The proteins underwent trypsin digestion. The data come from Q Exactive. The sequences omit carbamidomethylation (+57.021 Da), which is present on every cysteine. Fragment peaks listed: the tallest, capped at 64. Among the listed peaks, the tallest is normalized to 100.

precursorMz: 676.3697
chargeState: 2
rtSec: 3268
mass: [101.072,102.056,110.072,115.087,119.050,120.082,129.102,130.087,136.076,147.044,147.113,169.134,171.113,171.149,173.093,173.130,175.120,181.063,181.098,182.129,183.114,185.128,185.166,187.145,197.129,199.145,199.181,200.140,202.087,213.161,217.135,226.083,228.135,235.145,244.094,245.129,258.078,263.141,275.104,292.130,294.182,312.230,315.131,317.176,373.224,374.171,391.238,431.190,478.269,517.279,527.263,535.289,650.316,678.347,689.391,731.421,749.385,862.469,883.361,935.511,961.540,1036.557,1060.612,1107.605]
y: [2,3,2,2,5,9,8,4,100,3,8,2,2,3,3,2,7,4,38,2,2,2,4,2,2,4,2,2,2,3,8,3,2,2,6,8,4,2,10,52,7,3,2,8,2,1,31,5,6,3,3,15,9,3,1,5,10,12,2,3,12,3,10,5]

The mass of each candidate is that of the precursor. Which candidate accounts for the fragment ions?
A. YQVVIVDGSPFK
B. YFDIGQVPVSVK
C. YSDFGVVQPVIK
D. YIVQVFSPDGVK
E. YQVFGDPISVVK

A

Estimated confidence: 0.99
Peak annotations: imm Q at 101.072, imm F at 120.082, y(1)-H2O at 129.102, y(1)-NH3 at 130.087, imm Y at 136.076, y(1) at 147.113, int VV-CO at 171.149, int VI-CO at 185.166, int VV at 199.145, int QV-CO at 200.140, int VI at 213.161, int PF-CO at 217.135, int QV at 228.135, int PF at 245.129, b(2)-NH3 at 275.104, b(2) at 292.130, y(2) at 294.182, int VVI at 312.230, y(3)-H2O at 373.224, b(3)-NH3 at 374.171, y(3) at 391.238, y(4) at 478.269, y(5)-H2O at 517.279, y(5) at 535.289, y(6) at 650.316, y(7) at 749.385, y(8) at 862.469, y(9) at 961.540, y(10) at 1060.612